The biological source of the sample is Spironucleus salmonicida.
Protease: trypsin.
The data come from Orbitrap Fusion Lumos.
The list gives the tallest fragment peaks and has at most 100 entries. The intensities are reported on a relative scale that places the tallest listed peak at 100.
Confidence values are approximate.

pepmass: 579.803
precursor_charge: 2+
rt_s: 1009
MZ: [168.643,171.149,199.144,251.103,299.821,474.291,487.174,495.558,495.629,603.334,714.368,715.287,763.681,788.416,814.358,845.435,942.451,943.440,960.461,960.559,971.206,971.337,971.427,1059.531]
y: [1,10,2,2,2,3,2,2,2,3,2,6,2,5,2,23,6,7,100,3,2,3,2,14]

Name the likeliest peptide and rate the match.
1. VVDGGQEVEVK: 0.99

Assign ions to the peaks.
mz,ion
171.149,a2
199.144,b2
474.291,y4
603.334,y5
714.368,y6-NH3
788.416,y7
845.435,y8
942.451,y9-H2O
943.440,y9-NH3
960.461,y9
1059.531,y10

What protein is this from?
Uncharacterized protein (SS50377_12253, V6LSR1), residues 523 to 533.